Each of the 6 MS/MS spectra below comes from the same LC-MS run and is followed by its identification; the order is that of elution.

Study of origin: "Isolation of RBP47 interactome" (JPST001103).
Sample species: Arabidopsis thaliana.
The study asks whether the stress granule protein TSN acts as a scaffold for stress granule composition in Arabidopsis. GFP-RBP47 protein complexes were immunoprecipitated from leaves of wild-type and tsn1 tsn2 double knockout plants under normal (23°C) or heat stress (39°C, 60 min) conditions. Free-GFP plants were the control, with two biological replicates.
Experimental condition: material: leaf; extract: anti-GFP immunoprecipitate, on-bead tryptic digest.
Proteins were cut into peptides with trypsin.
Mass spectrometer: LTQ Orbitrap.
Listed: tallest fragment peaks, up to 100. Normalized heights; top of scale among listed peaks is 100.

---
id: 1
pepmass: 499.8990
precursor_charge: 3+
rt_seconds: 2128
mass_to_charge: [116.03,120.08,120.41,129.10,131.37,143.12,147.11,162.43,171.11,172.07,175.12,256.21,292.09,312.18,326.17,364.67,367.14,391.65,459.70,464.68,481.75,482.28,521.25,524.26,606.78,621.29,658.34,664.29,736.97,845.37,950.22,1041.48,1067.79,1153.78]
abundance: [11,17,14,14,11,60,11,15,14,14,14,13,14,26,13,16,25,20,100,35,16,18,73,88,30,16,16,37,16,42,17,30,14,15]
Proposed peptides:
1. AVDGNPVSHETEDK (good)
Calculated mass: 1496.6743 Da | Share of listed intensity explained: 35%
Peak identities:
- y9 2+, 521.25
- a2, 143.12
- y7, 845.37
- y12 2+, 664.29
- y9, 1041.48
- y11 2+, 606.78
- b2, 171.11
- y1-H2O, 129.10
- y1, 147.11

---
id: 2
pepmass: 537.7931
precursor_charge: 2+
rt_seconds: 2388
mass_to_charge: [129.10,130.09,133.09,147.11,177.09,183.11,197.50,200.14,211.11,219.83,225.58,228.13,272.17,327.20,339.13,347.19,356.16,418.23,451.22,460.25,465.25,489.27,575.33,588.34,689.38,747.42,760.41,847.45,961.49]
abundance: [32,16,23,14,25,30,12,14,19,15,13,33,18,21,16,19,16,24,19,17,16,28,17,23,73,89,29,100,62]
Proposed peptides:
1. INSATVAAAEK (firm)
Calculated mass: 1073.5717 Da | Share of listed intensity explained: 58%
Peak identities:
- y9, 847.45
- y7, 689.38
- y10, 961.49
- b2, 228.13
- y1-H2O, 129.10
- y8, 760.41
- y5, 489.27
- y4, 418.23
- y6, 588.34
- b2-NH3, 211.11
- y3, 347.19
- y1-NH3, 130.09
- a2, 200.14
- y1, 147.11

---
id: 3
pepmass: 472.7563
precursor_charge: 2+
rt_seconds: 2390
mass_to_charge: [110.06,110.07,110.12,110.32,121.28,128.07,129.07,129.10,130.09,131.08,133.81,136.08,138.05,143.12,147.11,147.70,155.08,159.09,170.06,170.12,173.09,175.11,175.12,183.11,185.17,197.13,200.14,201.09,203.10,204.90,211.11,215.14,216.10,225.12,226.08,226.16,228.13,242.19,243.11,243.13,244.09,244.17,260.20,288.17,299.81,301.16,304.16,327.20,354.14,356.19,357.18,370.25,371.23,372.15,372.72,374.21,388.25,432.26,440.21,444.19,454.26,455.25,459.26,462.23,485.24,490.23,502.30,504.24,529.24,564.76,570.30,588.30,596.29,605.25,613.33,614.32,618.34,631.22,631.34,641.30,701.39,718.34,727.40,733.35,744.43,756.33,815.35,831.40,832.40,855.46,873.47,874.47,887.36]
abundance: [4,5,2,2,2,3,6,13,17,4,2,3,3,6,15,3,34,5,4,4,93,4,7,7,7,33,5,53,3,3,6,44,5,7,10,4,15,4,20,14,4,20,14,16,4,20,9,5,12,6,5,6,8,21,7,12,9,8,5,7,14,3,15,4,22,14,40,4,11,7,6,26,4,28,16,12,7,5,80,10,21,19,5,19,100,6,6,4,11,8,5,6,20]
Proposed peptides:
1. AEIENQIK (firm)
Calculated mass: 943.4975 Da | Share of listed intensity explained: 46%
Peak identities:
- y6, 744.43
- a2, 173.09
- y5, 631.34
- b2, 201.09
- y4, 502.30
- int. IENQ, 485.24
- int. ENQ, 372.15
- y1-NH3, 130.09
- y5-H2O, 613.33
- y1, 147.11
- y2, 260.20
- y1-H2O, 129.10
- y5-NH3, 614.32
- int. ENQ-H2O, 354.14
- y3, 388.25
- y7-H2O, 855.46
- y3-NH3, 371.23
- y6 2+, 372.72
- int. NQI, 356.19
- y3-H2O, 370.25
- y6-NH3, 727.40
- int. IEN, 357.18
- y7, 873.47
- y2-H2O, 242.19

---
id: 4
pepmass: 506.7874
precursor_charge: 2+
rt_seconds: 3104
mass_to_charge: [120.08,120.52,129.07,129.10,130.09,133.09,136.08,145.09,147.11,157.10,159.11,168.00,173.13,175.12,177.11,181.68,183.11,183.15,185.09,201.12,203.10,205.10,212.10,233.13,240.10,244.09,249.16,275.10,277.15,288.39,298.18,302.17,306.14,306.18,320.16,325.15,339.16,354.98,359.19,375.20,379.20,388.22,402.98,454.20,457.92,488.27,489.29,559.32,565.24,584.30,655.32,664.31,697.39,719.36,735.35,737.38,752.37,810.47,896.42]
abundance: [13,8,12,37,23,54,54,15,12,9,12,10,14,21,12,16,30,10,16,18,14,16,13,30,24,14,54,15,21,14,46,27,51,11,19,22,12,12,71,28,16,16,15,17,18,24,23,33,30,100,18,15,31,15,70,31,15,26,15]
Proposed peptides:
1. TTIIPQPDK (firm)
Calculated mass: 1011.5601 Da | Share of listed intensity explained: 26%
Peak identities:
- y5, 584.30
- y3, 359.19
- b3-H2O, 298.18
- y1-H2O, 129.10
- y6, 697.39
- y7, 810.47
- y1-NH3, 130.09
- b2-H2O, 185.09
- b2, 203.10
- y1, 147.11

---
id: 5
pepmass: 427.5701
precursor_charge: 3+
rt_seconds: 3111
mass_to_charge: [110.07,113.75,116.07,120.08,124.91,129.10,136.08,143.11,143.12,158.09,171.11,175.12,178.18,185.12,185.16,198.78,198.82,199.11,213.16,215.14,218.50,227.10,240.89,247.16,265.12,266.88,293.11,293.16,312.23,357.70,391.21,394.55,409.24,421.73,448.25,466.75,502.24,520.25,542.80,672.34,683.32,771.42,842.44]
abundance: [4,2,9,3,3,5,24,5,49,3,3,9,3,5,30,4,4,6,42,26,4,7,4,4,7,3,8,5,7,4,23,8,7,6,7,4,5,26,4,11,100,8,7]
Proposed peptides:
1. VPEIAVSHVSSR (good)
Calculated mass: 1279.6884 Da | Share of listed intensity explained: 14%
Peak identities:
- y6, 672.34
- y1, 175.12
- y7, 771.42
- y11 3+, 394.55
- y4, 448.25
- y8, 842.44
- y8 2+, 421.73
- y5 2+, 293.16
- y10 2+, 542.80
- Imm-H, 110.07
- y1-NH3, 158.09

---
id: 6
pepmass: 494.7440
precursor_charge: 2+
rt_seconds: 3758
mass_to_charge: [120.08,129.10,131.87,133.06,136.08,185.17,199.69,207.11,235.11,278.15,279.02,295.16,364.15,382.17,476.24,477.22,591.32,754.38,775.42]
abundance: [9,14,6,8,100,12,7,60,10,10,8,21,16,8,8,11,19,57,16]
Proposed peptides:
1. AYYAELMK (good)
Calculated mass: 987.4736 Da | Share of listed intensity explained: 72%
Peak identities:
- Imm-Y, 136.08
- a2, 207.11
- y6, 754.38
- y5, 591.32
- int. YAE, 364.15
- y1-H2O, 129.10
- y2, 278.15
- b2, 235.11